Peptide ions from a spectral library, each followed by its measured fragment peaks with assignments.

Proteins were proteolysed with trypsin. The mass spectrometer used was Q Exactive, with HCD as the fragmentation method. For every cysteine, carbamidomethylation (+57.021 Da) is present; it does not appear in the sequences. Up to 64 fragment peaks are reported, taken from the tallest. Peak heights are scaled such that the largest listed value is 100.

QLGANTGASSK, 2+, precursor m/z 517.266
101.071 30 a1+
129.065 35 GA internal
129.102 44 y1-H2O+
130.086 22 y1-NH3+
141.065 18 TG-H2O internal
147.112 34 y1+
159.076 7 TG internal
169.133 10
171.075 7
171.112 6 LG internal
173.091 14
175.119 5
180.062 9
186.086 6 AN internal
196.143 100
197.127 94
198.087 7 NT-H2O internal
214.153 81 a2+
216.097 17 NT internal
216.132 17 y2-H2O+
224.138 34 b2-H2O+
225.122 51 y5++
234.144 30 y2+
242.149 10 b2+
243.108 7 GAN internal
254.148 23
268.127 7
281.159 8 b3-H2O+
282.143 28 b3-NH3+
301.150 7
303.163 6 y3-H2O+
303.650 8
321.175 44 y3+
323.660 13 y7-H2O++
324.152 14 y7-NH3++
325.185 13
326.141 6
344.153 7 GANT internal
352.196 8 b4-H2O+
359.670 6 y8-NH3++
387.690 6 y9-H2O++
392.213 16 y4+
449.231 44 y5+
455.189 5
466.243 8 b5-H2O+
499.254 11
500.245 7
508.260 81 precursor-H2O++
532.267 9 y6-H2O+
550.278 45 y6+
624.302 6 b7-H2O+
625.300 6
646.307 6 y7-H2O+
647.291 23 y7-NH3+
664.322 48 y7+
695.340 13 b8-H2O+
735.354 11 y8+
757.338 6
774.365 6 y9-H2O+
775.348 12 y9-NH3+
782.373 7 b9-H2O+
792.381 92 y9+
869.409 5 b10-H2O+
905.456 8 y10+
Reliability: near certain, 99%